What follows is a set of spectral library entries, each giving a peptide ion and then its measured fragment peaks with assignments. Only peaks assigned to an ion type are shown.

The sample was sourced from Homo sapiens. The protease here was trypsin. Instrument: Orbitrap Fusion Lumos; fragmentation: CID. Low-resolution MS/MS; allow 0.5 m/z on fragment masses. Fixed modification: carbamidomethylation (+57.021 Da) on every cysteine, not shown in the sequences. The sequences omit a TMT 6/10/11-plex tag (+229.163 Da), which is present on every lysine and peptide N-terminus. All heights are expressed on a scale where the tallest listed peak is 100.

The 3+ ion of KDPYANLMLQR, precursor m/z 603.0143
• 294.21 : 3 "b1++"
• 351.82 : 100 "b2++"
• 481.91 : 2 "b4++"
• 574.66 : 4 "b6++"
• 597.34 : 2 "prec-H2O+++"
• 630.80 : 2 "b7++"
• 696.68 : 7 "b8++"
• 702.49 : 1 "b2+"
• 753.16 : 4 "b9++"
• 817.16 : 4 "b10++"
• 845.50 : 1 "y7+"
• 1105.57 : 31 "y9+"
• 1106.56 : 26 "y9+ iso1"
Reliability: 99%

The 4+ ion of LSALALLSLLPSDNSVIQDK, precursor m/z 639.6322
• 366.73 : 3 "y4++"
• 376.32 : 4 "y1+"
• 491.14 : 21 "y2+"
• 492.09 : 2 "y2+ iso1"
• 556.47 : 11 "b9++"
• 612.92 : 42 "b10++"
• 619.38 : 8 "y3+"
• 666.45 : 100 "y10++"
• 722.83 : 16 "y11++"
• 779.60 : 3 "y12++"
• 823.09 : 9 "y13++"
• 903.72 : 7 "b16-H2O++"
• 912.82 : 4 "b16++"
• 969.27 : 3 "b17++"
• 980.62 : 3 "b8-H2O+"
• 1224.81 : 2 "b10+"
Reliability: 99%